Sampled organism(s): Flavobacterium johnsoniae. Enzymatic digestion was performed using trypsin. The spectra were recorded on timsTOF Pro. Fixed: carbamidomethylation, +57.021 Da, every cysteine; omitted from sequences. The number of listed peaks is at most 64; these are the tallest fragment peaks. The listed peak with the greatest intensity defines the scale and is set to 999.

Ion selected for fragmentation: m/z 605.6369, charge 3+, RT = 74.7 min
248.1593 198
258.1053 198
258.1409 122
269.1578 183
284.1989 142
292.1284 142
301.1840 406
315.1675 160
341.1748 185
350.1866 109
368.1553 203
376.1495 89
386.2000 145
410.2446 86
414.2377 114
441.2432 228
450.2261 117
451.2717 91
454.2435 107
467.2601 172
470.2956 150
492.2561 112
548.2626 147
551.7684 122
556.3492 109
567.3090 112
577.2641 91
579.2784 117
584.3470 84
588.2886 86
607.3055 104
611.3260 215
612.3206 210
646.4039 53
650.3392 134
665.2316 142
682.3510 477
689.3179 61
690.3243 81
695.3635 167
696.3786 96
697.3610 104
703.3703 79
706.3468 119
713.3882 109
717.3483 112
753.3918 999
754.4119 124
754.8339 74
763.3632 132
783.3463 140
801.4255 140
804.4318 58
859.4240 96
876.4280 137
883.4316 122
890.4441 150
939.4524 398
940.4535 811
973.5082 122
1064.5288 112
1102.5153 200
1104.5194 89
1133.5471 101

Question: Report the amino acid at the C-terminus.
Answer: It is lysine (K).

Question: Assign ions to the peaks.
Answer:
301.1840,y3 +GPK
611.3260,y5 +FY
682.3510,y6 +A
753.3918,y7 +A
939.4524,y9 +GE
1102.5153,y10 +Y
551.7684,y10^2
386.2000,b4
584.3470,b6 +VV
713.3882,b7 +E
1133.5471,b11
706.3468,y13-H2O^2
467.2601,b5-H2O
567.3090,b6-NH3
695.3635,b7-H2O
859.4240,b8-NH3
315.1675,NTV internal

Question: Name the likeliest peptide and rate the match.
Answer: GLNTVVEYGEAAFYGPK
Est. probability: 0.99
Next best: none

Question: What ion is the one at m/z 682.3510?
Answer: m/z 682.3510 is due to y6, that is, the last 6 residues (AFYGPK), charge 1+.

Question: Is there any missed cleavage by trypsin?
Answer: Zero missed sites.

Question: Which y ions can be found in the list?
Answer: y3, y5, y6, y7, y9 and y10.